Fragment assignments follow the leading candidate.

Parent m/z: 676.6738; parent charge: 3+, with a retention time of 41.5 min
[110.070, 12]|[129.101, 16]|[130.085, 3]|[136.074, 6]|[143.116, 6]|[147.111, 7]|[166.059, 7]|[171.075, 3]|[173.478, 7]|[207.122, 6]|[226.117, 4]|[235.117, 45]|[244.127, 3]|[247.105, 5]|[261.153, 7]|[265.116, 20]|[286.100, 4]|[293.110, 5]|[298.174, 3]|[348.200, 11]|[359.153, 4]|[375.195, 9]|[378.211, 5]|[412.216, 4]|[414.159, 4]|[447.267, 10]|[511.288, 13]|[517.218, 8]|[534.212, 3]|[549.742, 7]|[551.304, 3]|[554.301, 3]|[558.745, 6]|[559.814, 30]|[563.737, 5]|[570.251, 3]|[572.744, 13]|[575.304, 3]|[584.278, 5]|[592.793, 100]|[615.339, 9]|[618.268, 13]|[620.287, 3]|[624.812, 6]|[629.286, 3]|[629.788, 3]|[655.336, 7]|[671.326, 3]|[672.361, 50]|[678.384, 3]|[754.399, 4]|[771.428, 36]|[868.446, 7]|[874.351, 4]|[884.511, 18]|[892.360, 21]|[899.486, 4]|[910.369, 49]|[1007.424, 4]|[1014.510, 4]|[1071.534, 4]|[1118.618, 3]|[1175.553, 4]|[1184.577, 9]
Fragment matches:
110.070 imm H
129.101 y1-18
130.085 y1-17
136.074 imm Y
147.111 y1
207.122 int(PH-28)
235.117 int(PH)
244.127 y2-17
261.153 y2
265.116 a2
293.110 b2
298.174 int(PSI)
348.200 int(PHI)
359.153 int(KDD)
375.195 y3
412.216 int(PSIN)
447.267 int(PHIV)
511.288 y9^2
534.212 b5-18
551.304 y10-17^2
559.814 y10^2
563.737 b10-18^2
572.744 b10^2
575.304 y5
629.286 b11^2
629.788 b11^2 13C
655.336 y6-17
672.361 y6
754.399 y7-17
771.428 y7
868.446 y16^2
884.511 y8
892.360 b8-18
910.369 b8
1007.424 b9
1118.618 y10
Candidates, best first:
1) EYTGTKDDPHIVPSINNK | 99%
Elemental formula: C88H138N24O31
Monoisotopic mass: 2026.9960 Da
Matched intensity: 65%
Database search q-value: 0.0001

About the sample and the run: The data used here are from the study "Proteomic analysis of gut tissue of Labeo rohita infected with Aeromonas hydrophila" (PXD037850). The sample was prepared from Labeo rohita. Sample details: material: intestine tissue; treatment: vehicle (PBS injection); time: 48 hours post infection. Protein digestion was performed with trypsin. Precursors were fragmented using HCD; instrument: Orbitrap Fusion.